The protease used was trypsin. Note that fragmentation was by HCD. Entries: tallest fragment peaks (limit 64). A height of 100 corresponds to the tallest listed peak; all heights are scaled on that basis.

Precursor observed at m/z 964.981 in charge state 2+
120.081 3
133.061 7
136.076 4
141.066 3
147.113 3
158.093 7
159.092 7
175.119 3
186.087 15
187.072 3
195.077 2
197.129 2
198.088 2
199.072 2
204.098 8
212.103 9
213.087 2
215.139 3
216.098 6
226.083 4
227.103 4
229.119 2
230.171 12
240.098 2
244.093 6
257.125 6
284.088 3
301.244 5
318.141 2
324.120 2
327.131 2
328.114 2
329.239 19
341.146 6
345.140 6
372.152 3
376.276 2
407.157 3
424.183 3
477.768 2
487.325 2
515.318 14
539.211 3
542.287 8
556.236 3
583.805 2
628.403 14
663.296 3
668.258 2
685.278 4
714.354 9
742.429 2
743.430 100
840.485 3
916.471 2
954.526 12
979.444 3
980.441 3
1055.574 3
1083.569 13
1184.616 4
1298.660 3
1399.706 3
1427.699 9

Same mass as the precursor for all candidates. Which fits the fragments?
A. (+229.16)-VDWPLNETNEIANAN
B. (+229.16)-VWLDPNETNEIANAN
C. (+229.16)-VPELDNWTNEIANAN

Result: B, (+229.16)-VWLDPNETNEIANAN.

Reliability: 99%
Peak assignments:
- y1, 133.061
- immonium W, 159.092
- y2-H2O, 186.087
- y2-NH3, 187.072
- internal TN-H2O, 198.088
- y2, 204.098
- internal PN, 212.103
- internal DP, 213.087
- internal TN, 216.098
- internal NE-H2O, 226.083
- internal LD, 229.119
- tag ion, 230.171
- internal NE, 244.093
- internal ANA, 257.125
- a1, 301.244
- y3, 318.141
- internal DPN, 327.131
- b1, 329.239
- internal PNE, 341.146
- internal NET, 345.140
- y4-NH3, 372.152
- a2, 487.325
- b2, 515.318
- internal PNETN, 556.236
- b3, 628.403
- internal PNETNE, 685.278
- b4, 743.430
- b5, 840.485
- b6, 954.526
- a7, 1055.574
- b7, 1083.569
- b8, 1184.616
- b9, 1298.660
- a10, 1399.706
- b10, 1427.699